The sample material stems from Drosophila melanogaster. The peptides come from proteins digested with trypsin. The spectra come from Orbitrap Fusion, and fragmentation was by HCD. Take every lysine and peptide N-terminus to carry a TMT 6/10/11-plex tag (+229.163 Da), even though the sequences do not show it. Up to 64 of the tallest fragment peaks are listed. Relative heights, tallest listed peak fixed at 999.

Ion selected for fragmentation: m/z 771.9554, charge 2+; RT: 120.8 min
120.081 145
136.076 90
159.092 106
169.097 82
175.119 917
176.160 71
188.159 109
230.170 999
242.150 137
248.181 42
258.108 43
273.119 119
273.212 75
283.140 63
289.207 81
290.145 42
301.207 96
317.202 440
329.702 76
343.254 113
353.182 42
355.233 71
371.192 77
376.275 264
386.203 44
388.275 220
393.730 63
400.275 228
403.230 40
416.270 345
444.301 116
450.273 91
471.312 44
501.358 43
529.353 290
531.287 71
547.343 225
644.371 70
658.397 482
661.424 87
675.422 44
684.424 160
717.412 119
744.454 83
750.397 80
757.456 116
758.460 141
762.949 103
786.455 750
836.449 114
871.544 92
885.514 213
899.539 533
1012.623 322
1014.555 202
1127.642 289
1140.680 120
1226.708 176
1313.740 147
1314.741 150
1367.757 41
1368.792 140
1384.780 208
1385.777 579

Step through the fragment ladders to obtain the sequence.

Precursor m/z = 771.9554, charge = 2+, neutral mass = 1541.896 Da.

Here is the y series, read from the C-terminus and starting from water plus a proton (19.018):
y1 175.119: +156.101 = R
y2 290.145: +115.026 = D
y3 403.230: +113.085 = L/I
y4 531.287: +128.057 = Q
y5 644.371: +113.084 = L/I
y6 757.456: +113.085 = L/I
y7 885.514: +128.058 = Q
y8 1014.555: +129.041 = E
y9 1127.642: +113.087 = L/I
y10 1226.708: +99.066 = V
Difference between MH+ and the last y ion: 316.20 = S with the terminal +229.16

Series: b; read from: N-terminus; start: a proton (1.007):
b1 317.202: +316.195 = S with the terminal +229.16
b2 416.270: +99.068 = V
b3 529.353: +113.083 = L/I
b4 658.397: +129.044 = E
b5 786.455: +128.058 = Q
b6 899.539: +113.084 = L/I
b7 1012.623: +113.084 = L/I
b8 1140.680: +128.057 = Q
b10 1368.792: +228.112 = a gap, perhaps D + L/I, or E + V, or M + P
Delta mass, final b ion to full peptide (MH+ minus water): 156.10 = R

Peptide match SVLEQLLQIDR; calc. mass 1541.898 Da. Telling L from I takes more than these masses.

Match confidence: 0.99
Interpreted peaks:
175.119	y1
230.170	intact tag
242.150	internal QL
258.108	internal EQ
273.119	y2-NH3
289.207	a1
290.145	y2
317.202	b1
353.182	internal LEQ-H2O
355.233	internal QLL
371.192	internal LEQ
386.203	y3-NH3
388.275	a2
403.230	y3
416.270	b2
501.358	a3
529.353	b3
531.287	y4
644.371	y5
658.397	b4
757.456	y6
758.460	a5
762.949	precursor-H2O^2
786.455	b5
871.544	a6
885.514	y7
899.539	b6
1012.623	b7
1014.555	y8
1127.642	y9
1140.680	b8
1226.708	y10
1368.792	b10